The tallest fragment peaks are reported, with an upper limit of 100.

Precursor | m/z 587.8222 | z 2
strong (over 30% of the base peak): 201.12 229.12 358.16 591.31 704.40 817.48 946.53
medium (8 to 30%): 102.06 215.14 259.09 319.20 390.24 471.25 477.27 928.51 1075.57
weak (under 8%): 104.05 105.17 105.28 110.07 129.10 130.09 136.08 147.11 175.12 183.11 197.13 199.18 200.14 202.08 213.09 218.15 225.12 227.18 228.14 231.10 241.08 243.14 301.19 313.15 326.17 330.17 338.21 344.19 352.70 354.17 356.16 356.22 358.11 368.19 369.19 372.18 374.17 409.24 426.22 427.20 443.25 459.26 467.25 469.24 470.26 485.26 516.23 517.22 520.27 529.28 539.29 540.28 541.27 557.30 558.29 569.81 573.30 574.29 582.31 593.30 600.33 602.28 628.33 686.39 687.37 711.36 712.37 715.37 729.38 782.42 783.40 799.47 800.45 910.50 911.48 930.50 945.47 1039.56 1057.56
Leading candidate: VEEILNSATAK
Conf.: 0.99
Close rivals: none in contention
Modified residues: none
Molecular formula: C50H87N13O19
Calculated monoisotopic mass: 1173.6241 Da
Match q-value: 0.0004
Labelled peaks: y9 946.53, y7 704.40, b2 229.12, a2 201.12, y6 591.31, y8 817.48, b3 358.16, y10 1075.57, y5 477.27, y3 319.20, y9-H2O 928.51, int. EE 259.09, imm. E 102.06, b4 471.25, int. EI-CO 215.14, y4 390.24, y1-H2O 129.10, y10-H2O 1057.56, y6-NH3 574.29, y2 218.15, int. EEI-H2O 354.17, int. EEI 372.18, y7-NH3 687.37, a4 443.25, y1 147.11, int. EI 243.14, y7-H2O 686.39, y7^2+ 352.70, int. EE-H2O 241.08, int. LN 228.14, int. EE-CO 231.10, y6-H2O 573.30, a3 330.17, y1-NH3 130.09, int. IL 227.18, int. NSAT 374.17, int. IL-CO 199.18, y5-H2O 459.26, y8-H2O 799.47, y8^2+ 409.24, y10-H2O^2+ 529.28, y2-H2O 200.14, y7-NH3^2+ 344.19, int. EEIL 485.26, int. EIL-H2O 338.21, y8-NH3 800.45, int. EI-H2O 225.12, int. NS 202.08, y3-H2O 301.19, int. EIL 356.22

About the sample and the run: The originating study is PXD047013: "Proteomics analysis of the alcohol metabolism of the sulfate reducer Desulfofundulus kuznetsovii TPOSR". The sample under study is from Desulfofundulus sp. TPOSR. Sample conditions: strain: TPOSR (DSM 110707); genome: GCF_011393055.1; material: cells; treatment: methanol (20 mM) as electron donor; time: mid-exponential phase. Digested with trypsin. How were the spectra acquired? On Orbitrap Exploris 480, using HCD.